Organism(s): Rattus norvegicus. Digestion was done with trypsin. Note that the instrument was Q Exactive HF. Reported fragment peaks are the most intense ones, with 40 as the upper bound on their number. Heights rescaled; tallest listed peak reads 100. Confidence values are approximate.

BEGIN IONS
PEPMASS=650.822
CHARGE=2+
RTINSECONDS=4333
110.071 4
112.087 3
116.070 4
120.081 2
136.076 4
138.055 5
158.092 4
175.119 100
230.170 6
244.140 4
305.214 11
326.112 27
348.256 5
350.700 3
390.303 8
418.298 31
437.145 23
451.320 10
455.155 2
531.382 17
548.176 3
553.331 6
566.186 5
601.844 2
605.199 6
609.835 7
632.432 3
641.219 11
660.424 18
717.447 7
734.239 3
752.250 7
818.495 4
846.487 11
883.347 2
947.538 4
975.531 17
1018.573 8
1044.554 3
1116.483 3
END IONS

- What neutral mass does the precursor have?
  Neutral mass: 1299.629 Da; formula: (m/z − 1.00728) × 2.

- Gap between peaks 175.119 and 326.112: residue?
  Difference 150.993, in line with cysteine (C) with trioxidation (residue mass 150.994).

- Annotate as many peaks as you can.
  112.087 is R-17 immonium, 158.092 is y1-17, 175.119 is y1, 305.214 is cleaved tag, 326.112 is y2, 390.303 is a1, 418.298 is b1, 437.145 is y3-18, 455.155 is y3, 531.382 is b2, 566.186 is y4-18, 632.432 is a3, 641.219 is y5, 660.424 is b3, 717.447 is b4, 752.250 is y6-18, 818.495 is a5, 846.487 is b5, 883.347 is y7, 947.538 is a6, 975.531 is b6

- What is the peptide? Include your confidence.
  (+304.21)-LLEGEEC(+47.98)R
ID confidence: 0.90
Next best: none

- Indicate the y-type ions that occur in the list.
  y1, y2, y3, y5 and y7.

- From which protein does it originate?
  Keratin, type II cytoskeletal 73 (Krt73, Q6IG03), residues 436 to 443 (shared; other genes: 16).

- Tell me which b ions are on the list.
  b1, b2, b3, b4, b5 and b6.